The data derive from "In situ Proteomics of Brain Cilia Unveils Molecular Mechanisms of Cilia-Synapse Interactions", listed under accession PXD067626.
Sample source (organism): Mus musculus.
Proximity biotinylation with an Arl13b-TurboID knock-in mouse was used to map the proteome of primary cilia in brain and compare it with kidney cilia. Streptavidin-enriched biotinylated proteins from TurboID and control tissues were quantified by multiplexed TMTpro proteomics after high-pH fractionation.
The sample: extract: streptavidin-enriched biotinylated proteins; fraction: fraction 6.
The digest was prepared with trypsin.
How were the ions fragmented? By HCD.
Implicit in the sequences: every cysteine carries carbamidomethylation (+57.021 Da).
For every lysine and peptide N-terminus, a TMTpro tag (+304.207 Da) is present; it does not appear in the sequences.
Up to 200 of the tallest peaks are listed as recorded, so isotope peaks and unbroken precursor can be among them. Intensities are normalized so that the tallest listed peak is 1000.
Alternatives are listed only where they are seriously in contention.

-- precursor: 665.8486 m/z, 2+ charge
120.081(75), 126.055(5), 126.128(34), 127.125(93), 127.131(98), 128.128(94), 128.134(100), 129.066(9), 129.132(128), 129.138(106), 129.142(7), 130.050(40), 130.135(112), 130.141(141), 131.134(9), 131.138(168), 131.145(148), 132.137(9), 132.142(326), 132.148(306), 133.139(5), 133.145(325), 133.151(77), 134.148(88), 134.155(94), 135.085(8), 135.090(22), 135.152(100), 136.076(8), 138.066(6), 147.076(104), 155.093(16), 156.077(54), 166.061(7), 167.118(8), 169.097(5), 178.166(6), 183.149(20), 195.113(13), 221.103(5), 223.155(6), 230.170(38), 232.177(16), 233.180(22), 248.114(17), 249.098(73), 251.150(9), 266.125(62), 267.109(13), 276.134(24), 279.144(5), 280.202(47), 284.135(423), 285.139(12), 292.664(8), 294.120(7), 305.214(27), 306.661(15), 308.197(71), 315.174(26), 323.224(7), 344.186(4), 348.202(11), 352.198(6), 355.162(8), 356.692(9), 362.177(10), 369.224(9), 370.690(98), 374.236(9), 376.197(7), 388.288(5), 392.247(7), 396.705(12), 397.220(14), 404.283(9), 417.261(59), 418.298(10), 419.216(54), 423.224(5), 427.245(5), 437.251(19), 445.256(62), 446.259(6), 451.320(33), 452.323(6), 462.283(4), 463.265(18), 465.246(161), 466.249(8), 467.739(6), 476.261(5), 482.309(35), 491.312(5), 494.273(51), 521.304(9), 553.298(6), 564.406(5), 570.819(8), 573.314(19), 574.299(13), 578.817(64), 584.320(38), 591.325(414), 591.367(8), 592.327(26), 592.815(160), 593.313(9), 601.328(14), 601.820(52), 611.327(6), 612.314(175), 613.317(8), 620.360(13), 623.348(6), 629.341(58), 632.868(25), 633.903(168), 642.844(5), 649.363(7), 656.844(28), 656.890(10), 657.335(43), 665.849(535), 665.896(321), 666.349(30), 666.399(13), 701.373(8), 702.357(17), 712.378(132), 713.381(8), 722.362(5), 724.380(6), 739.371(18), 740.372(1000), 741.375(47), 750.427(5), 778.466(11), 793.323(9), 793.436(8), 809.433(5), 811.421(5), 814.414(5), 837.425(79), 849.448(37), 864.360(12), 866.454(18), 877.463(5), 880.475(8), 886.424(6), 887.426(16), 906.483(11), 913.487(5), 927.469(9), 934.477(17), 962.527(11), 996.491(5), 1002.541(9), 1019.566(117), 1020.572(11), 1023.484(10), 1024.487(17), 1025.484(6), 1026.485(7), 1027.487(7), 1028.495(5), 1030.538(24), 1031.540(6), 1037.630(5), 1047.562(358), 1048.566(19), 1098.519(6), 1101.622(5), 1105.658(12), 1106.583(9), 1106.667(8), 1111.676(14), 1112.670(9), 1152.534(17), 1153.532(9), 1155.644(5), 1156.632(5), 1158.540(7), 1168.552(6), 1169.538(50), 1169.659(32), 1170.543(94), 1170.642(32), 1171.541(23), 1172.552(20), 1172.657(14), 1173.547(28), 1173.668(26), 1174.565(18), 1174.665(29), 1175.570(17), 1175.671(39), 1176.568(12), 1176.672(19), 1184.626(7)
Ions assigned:
y1 +Q 147.08
y2 +H 284.14
y3 +I 397.22
y4 +P 494.27
y5 +P 591.33
y7 +FQ 866.45
b1 +C 465.25
b2 +F 612.31
b3 +Q 740.37
b4 +P 837.43
b5 +P 934.48
b6 +I 1047.56
b7 +H 1184.63
b7 2+ 592.82
y1-H2O 129.07
y2-H2O 266.13
y2-NH3 267.11
y4-H2O 476.26
y5-NH3 574.30
y6-NH3 702.36
b3-H2O 722.36
b6-NH3 1030.54
a1 437.25
a2 584.32
a3 712.38
a4 809.43
a5 906.48
a6 1019.57
a7 1156.63
prec-H2O 2+ 656.84
prec-NH3 2+ 657.34
prec 2+ 665.85
int. PP-CO 167.12
int. PP 195.11
int. IH-CO 223.16
int. IH 251.15
int. FQ 276.13
int. PPI 308.20
int. PIH 348.20
int. PPIH 445.26
immonium F 120.08
cleaved tag 305.21
reporter 126.13
reporter 127.13
reporter 127.13
reporter 128.13
reporter 128.13
reporter 129.13
reporter 129.14
reporter 129.14
reporter 130.14
reporter 130.14
reporter 131.13
reporter 131.14
reporter 131.15
reporter 132.14
reporter 132.14
reporter 132.15
reporter 133.14
reporter 133.15
reporter 133.15
reporter 134.15
reporter 134.16
reporter 135.15
y2 13C 285.14
int. PPIH 13C 446.26
b1 13C 466.25
y5 13C 592.33
b7 2+ 13C 593.31
b2 13C 613.32
prec 2+ 13C 666.35
a3 13C 713.38
b3 13C 741.38
a6 13C 1020.57
b6-NH3 13C 1031.54
b6 13C 1048.57
Proposed sequence: CFQPPIHQ, 99%
Mods: only the fixed ones
Molecular formula: C54[13C]7H92N14[15N]2O15S
Calculated mass: 1329.6824 Da
Mass error: +0.2 ppm
Matched intensity: 74%
Bonds covered: 7 of 7
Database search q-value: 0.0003
Observed mass: 1329.683 Da
Cleavage: one end was not made by the enzyme